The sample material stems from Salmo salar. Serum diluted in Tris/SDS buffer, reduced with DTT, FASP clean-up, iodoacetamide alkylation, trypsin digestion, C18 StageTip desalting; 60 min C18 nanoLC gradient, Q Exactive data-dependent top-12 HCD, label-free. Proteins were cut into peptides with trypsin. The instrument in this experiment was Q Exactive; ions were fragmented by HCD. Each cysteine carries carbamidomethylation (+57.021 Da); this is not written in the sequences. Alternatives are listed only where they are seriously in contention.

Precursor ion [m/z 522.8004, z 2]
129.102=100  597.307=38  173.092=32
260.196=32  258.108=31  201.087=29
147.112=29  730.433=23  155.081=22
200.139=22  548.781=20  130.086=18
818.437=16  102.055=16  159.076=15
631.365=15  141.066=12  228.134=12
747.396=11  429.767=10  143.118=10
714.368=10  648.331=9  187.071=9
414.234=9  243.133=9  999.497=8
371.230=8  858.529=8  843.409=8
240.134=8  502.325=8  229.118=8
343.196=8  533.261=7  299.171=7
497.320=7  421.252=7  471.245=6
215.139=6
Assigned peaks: y1 147.112 | y2 260.196 | y4 502.325 | y5 631.365 | y6 730.433 | y7 858.529 | y7^2 429.767 | b2 187.071 | b4 414.234 | y1-18 129.102 | y1-17 130.086 | y3-18 371.230 | y7-17^2 421.252 | a2 159.076 | internal-VEIE 471.245 | Imm-E 102.055
Possible sequences:
* GEKVEIELK, almost certain, 99%
Theoretical neutral mass: 1043.5863 Da
Explained intensity: 47%
Bonds covered: 6 of 8
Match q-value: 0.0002
Protein: Complement C4 (LOC106573398, A0ABM3EVL7)
Observed mass: 1043.586 Da
Order taken from the database: G1-E2, I6-E7
Further peaks fit a co-eluting peptide: AEGLPPGVEGCPRPK (3+, m/z 521.94): b2 201.087 | b3 258.108 | y4 497.320 | y6 714.368 | y7 843.409 | y9 999.497